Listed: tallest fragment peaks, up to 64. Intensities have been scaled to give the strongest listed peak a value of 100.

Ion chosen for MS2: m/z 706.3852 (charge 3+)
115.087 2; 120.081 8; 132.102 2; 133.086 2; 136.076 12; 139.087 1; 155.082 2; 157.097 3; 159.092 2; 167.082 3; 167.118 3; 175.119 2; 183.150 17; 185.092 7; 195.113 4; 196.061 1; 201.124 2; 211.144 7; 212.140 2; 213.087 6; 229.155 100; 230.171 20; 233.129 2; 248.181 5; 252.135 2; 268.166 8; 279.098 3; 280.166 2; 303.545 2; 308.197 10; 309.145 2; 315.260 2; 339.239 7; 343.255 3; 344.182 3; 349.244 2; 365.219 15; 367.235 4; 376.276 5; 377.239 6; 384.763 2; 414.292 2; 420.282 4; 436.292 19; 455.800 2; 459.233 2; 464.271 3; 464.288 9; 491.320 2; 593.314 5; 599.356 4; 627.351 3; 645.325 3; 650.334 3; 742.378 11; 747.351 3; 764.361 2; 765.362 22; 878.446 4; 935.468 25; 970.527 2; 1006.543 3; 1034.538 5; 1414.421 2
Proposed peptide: [TMT6plex]-FSEGDIGVLPPLGVYDPL
Estimated confidence: tentative, 50%
Other contenders: [TMT6plex]-FSEGDLGVLPPLGVYDPL [tentative, 50%]
Measured neutral mass: 2116.134 Da
Labelled peaks for the first candidate: F immonium at 120.081, y(1) at 132.102, Y immonium at 136.076, GV internal at 157.097, PP-CO internal at 167.118, DP-CO internal at 185.092, PP internal at 195.113, y(2)-H2O at 211.144, DP internal at 213.087, y(2) at 229.155, tag ion at 230.171, PLG internal at 268.166, YD internal at 279.098, LPP internal at 308.197, y(3) at 344.182, a(1) at 349.244, PPLG internal at 365.219, GVLP internal at 367.235, b(1) at 377.239, b(2) at 464.271, PPLGV internal at 464.288, b(3) at 593.314, PPLGVY internal at 627.351, y(6)-H2O at 645.325, b(4) at 650.334, b(5)-H2O at 747.351, b(5) at 765.362, b(6) at 878.446, b(7) at 935.468, y(9) at 970.527, a(8) at 1006.543, b(8) at 1034.538

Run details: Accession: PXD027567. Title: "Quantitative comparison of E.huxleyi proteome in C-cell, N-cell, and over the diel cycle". The biological source of the sample is Emiliania huxleyi. Proteolysis: trypsin. Instrument and fragmentation method: Q Exactive HF, HCD.